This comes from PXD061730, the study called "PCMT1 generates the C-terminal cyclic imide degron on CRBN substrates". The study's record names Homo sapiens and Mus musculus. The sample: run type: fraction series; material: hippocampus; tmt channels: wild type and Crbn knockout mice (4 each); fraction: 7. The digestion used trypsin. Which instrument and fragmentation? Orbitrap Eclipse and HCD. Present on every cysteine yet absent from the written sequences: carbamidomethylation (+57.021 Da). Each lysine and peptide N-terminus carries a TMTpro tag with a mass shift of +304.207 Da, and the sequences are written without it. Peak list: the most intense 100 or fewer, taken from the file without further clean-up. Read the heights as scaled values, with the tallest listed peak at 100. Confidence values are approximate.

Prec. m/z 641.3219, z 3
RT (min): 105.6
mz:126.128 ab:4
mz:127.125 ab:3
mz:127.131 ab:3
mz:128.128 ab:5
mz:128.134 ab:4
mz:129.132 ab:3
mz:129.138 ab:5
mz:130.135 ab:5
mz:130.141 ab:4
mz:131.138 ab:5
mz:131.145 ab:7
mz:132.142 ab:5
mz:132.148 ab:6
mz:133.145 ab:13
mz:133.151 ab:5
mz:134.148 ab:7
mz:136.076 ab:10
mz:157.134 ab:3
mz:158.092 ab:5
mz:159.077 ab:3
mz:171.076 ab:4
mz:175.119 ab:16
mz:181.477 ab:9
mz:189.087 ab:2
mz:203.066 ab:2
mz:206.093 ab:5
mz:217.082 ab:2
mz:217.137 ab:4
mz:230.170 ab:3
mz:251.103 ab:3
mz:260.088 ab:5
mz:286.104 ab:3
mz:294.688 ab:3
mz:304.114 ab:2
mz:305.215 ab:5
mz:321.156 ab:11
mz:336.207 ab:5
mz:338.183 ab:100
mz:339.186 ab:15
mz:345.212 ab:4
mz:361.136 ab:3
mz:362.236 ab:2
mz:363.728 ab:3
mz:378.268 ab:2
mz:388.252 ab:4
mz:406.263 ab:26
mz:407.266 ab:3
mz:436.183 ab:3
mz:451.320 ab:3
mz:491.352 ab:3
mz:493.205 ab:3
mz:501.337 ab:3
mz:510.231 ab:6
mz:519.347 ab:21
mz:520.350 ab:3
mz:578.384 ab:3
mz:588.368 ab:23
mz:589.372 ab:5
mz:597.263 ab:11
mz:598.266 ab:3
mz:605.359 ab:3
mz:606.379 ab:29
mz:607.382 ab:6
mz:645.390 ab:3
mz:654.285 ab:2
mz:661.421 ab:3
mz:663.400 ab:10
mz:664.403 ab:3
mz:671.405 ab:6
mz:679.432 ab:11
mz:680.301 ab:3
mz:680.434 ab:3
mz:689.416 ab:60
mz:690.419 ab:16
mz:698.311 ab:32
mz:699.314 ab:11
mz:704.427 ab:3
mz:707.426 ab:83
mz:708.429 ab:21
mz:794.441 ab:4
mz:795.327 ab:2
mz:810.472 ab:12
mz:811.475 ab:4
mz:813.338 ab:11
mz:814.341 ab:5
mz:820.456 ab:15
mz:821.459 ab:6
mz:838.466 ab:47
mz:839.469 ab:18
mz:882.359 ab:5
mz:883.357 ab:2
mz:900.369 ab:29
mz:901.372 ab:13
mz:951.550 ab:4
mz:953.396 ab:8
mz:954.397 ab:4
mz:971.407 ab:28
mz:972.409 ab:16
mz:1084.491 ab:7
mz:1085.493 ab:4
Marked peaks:
  338.18 y(2)
  707.43 b(4)
  689.42 b(4)-18
  838.47 b(5)
  698.31 y(6)
  900.37 y(8)
  606.38 b(3)
  971.41 y(9)
  406.26 b(1)
  588.37 b(3)-18
  708.43 b(4)+i
  519.35 b(2)
  839.47 b(5)+i
  175.12 y(1)
  972.41 y(9)+i
  690.42 b(4)-18+i
  339.19 y(2)+i
  820.46 b(5)-18
  133.15 reporter
  901.37 y(8)+i
  810.47 a(5)
  679.43 a(4)
  321.16 y(2)-17
  699.31 y(6)+i
  813.34 y(7)
  597.26 y(5)
  136.08 Y immonium
  953.40 y(9)-18
  1084.49 y(10)
  131.15 reporter
  134.15 reporter
  510.23 y(4)
  132.15 reporter
  607.38 b(3)+i
  821.46 b(5)-18+i
  158.09 y(1)-17
  814.34 y(7)+i
  133.15 reporter
  131.14 reporter
  130.14 reporter
  132.14 reporter
  882.36 y(8)-18
  260.09 internal SGD
  129.14 reporter
  305.22 whole tag
  128.13 reporter
  589.37 b(3)-18+i
  126.13 reporter
  954.40 y(9)-18+i
  1085.49 y(10)+i
  130.14 reporter
  128.13 reporter
  951.55 b(6)
  811.48 a(5)+i
  171.08 internal ST-18
  520.35 b(2)+i
  680.30 y(6)-18
  286.10 internal SDT-18
  129.13 reporter
  501.34 b(2)-18
  127.13 reporter
  361.14 internal DTSG
  491.35 a(2)
  127.13 reporter
  598.27 y(5)+i
  407.27 b(1)+i
  493.21 y(4)-17
  159.08 internal AS
  578.38 a(3)
  436.18 y(3)-17
  680.43 a(4)+i
  795.33 y(7)-18
  203.07 internal SD
  883.36 y(8)-18+i
  189.09 internal ST
  217.08 internal DT
  378.27 a(1)
  304.11 internal SDT
Putative IDs: {"TLSTMIASDTSGDYR": 0.99}
Modified residues: only the fixed ones; Molecular formula: C74[13C]7H133N19[15N]2O30S; Share of listed intensity explained: 91%; Organism: Mus musculus